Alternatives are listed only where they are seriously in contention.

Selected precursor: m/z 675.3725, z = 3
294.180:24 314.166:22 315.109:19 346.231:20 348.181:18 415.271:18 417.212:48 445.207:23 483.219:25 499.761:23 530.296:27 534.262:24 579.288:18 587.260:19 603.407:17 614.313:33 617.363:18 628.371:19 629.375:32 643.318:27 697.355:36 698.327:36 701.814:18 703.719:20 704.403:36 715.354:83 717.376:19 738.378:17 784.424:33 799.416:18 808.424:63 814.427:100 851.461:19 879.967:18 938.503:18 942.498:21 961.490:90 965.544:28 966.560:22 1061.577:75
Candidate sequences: {"KLEQDTVFVLAN[-17.0265]YILFK": "less likely, 30%", "something unlisted": "more likely than not, 70%"}
Peak labels:
294.180 24 y2
314.166 22 n/a
315.109 19 n/a
346.231 20 n/a
348.181 18 n/a
415.271 18 n/a
417.212 48 n/a
445.207 23 internal LAN[-17.0265]Y
483.219 25 n/a
499.761 23 n/a
530.296 27 n/a
534.262 24 n/a
579.288 18 n/a
587.260 19 n/a
603.407 17 n/a
614.313 33 b5
617.363 18 n/a
628.371 19 n/a
629.375 32 n/a
643.318 27 n/a
697.355 36 b6-H2O
698.327 36 b6-NH3
701.814 18 n/a
703.719 20 n/a
704.403 36 n/a
715.354 83 b6
717.376 19 n/a
738.378 17 n/a
784.424 33 n/a
799.416 18 n/a
808.424 63 n/a
814.427 100 b7
851.461 19 y7
879.967 18 n/a
938.503 18 n/a
942.498 21 n/a
961.490 90 b8
965.544 28 n/a
966.560 22 n/a
1061.577 75 n/a

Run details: Sample organism: Mus musculus. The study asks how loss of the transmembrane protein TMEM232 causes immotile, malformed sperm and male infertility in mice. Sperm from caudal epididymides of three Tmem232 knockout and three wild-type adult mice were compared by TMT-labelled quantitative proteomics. Protease for the digest: trypsin. The mass spectrometer used for acquisition was timsTOF Pro. Multiply charged fragments may be listed at their singly charged m/z, since the data were charge-deconvoluted.